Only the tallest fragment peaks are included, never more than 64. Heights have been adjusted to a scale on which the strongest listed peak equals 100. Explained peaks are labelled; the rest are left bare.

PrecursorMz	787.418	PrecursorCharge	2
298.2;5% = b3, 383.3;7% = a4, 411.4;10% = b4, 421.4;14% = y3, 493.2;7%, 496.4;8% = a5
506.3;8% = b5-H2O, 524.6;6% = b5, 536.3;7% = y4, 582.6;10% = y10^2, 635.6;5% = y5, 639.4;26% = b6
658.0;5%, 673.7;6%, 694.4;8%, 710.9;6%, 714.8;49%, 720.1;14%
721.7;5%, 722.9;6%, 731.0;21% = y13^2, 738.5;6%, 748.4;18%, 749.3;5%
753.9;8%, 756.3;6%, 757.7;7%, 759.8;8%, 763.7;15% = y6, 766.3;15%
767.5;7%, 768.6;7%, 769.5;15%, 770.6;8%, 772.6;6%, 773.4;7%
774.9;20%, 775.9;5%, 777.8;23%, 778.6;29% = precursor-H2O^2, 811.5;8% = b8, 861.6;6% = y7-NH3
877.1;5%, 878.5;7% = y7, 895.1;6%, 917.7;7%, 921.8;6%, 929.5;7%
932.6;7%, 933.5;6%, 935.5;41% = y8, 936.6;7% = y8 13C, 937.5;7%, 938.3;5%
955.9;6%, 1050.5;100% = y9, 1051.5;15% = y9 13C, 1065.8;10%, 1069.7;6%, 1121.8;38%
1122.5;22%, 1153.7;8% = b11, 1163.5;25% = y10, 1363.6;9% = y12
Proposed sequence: LPSLLN[Deamidated]GDQVDFVR
Confidence: 0.99
Close rivals: none found
Modified residues: deamidation on N6
Chemical formula: C70H112N18O23
Calculated monoisotopic mass: 1572.8148 Da
Intensity explained: 49%
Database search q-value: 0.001

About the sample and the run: Species listed for the study: Bathymodiolus thermophilus and Bathymodiolus azoricus. Recorded for this sample: material: gill tissue. Cleavage enzyme: trypsin. Fragment tolerance: 0.5 m/z.